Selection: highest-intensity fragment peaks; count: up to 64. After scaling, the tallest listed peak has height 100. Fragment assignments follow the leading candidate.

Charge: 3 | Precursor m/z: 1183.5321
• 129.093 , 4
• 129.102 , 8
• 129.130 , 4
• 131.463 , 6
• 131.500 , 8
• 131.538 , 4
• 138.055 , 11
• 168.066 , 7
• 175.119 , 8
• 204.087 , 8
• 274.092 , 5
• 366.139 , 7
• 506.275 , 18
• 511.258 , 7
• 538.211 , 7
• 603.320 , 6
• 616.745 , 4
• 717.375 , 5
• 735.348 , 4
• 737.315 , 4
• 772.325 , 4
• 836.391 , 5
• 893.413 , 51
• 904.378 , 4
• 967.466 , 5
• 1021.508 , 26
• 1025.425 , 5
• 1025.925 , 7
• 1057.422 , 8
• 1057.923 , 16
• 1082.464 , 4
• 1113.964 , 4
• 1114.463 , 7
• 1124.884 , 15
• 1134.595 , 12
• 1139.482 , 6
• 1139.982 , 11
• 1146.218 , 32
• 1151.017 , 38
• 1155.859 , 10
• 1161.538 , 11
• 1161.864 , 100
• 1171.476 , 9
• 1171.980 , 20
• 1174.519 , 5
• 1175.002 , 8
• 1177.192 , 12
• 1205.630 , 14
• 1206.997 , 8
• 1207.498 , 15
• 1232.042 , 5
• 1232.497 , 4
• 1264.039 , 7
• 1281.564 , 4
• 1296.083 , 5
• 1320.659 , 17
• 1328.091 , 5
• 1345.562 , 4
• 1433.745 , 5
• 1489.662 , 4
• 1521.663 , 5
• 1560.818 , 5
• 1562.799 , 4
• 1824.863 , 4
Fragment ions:
y8	893.413
y9	1021.508
b18 2+	1171.980
y4	506.275
y12	1320.659
b16 2+	1057.923
b19 2+	1207.498
y11	1205.630
prec-H2O 3+	1177.192
y10	1134.595
y1	175.119
y9 2+	511.258
b20 2+	1264.039
b17 2+	1114.463
y11 2+	603.320
y7	836.391
b21 2+	1328.091
b25 2+	1521.663
y13	1433.745
y13 2+	717.375
y14	1562.799
y6	735.348
Proposed peptide: QEMMEYRHQIQSYTC[+57.0215]EIDALKGTNDSLMR with an M+1 precursor (90%)
Modified residues: carbamidomethylation on C15 | Chemical formula: C147H235N43O51S4 | Calculated monoisotopic mass: 3546.6000 Da | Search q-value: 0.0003 | Source protein: Desmin (DES, P17661) | Species: Homo sapiens | Observed mass: 3547.574 Da (M+1 peak)

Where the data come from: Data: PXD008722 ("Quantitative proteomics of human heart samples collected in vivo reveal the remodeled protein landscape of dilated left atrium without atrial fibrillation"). The sample material stems from Homo sapiens. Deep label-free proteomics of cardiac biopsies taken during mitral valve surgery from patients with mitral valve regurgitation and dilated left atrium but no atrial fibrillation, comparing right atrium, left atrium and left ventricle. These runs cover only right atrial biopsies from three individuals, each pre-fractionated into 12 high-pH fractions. Digest: trypsin. Acquired on Q Exactive with HCD.